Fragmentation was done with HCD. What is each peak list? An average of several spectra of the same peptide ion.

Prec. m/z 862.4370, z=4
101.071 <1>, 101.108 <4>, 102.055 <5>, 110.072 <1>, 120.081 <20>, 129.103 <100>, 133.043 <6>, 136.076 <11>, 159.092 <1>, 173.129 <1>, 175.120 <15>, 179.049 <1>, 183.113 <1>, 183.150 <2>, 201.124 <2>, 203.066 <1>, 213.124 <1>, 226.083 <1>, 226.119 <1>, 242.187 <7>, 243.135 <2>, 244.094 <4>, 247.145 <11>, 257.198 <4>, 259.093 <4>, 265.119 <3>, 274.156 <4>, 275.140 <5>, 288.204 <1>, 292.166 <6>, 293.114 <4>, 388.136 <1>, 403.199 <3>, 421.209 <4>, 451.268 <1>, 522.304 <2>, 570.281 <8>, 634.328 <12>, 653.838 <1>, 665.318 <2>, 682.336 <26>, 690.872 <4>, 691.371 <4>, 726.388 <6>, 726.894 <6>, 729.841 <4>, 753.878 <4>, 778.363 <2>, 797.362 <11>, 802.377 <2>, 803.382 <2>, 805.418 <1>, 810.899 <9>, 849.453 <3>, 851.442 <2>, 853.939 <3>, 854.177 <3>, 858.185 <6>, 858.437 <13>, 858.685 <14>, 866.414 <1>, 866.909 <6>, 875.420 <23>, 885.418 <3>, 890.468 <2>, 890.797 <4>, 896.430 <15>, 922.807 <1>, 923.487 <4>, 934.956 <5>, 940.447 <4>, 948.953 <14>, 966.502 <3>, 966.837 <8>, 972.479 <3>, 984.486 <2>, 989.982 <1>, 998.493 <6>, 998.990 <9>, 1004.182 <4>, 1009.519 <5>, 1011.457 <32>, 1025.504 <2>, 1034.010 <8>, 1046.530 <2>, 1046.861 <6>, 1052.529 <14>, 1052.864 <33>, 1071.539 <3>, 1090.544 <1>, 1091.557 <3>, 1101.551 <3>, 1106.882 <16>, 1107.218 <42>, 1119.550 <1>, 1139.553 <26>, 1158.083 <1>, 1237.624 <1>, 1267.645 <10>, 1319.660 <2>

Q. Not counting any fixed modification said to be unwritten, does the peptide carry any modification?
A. Yes, modified as follows: carbamidomethylation on C25.

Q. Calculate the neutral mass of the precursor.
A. Computed: 3445.719 Da. Method: (m/z − 1.00728) × 4.

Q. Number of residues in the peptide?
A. Residues: 29.

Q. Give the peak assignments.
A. 101.108 a1 | 102.055 imm(E) | 120.081 imm(F) | 133.043 imm(C(cam)) | 136.076 imm(Y) | 173.129 int(SL-CO) | 175.120 y1 | 183.113 int(SL-H2O) | 201.124 int(SL) | 226.083 int(EN-H2O) | 242.187 int(LK) | 244.094 int(EN) | 247.145 int(FV) | 257.198 int(KK) | 259.093 int(EE) | 265.119 int(YE-CO) | 274.156 b2-H2O | 275.140 b2-NH3 | 288.204 y2 | 292.166 b2 | 293.114 int(YE) | 388.136 int(EEE) | 403.199 b3-H2O | 421.209 b3 | 451.268 y3 | 522.304 y4 | 570.281 y9++ | 634.328 y10++ | 653.838 b11++ | 682.336 y5 | 690.872 y11++ | 691.371 y11++ isotope | 726.388 y12++ | 726.894 y12++ isotope | 753.878 b13++ | 778.363 b6 | 797.362 y6 | 810.899 b14++ | 849.453 y14++ | 858.185 parent-NH3++++ | 858.437 parent-NH3++++ isotope | 858.685 parent-NH3++++ 2nd isotope | 866.414 b15-H2O++ | 866.909 b15-NH3++ | 875.420 b15++ | 890.468 y23+++ | 890.797 y23+++ isotope | 896.430 y7 | 923.487 y24+++ | 940.447 b16-NH3++ | 948.953 b16++ | 966.502 y25+++ | 966.837 y25+++ isotope | 989.982 b17-NH3++ | 998.493 b17++ | 998.990 b17++ isotope | 1009.519 y26+++ | 1011.457 y8 | 1034.010 b18++ | 1052.529 y27+++ | 1052.864 y27+++ isotope | 1090.544 b19++ | 1106.882 y28+++ | 1107.218 y28+++ isotope | 1139.553 y9 | 1267.645 y10

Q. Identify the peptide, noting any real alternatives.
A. KYEEEVSLRATAENEFVALKKDVDC[Carbamidomethyl]AYLR
Probability correct: 99%
Also possible: -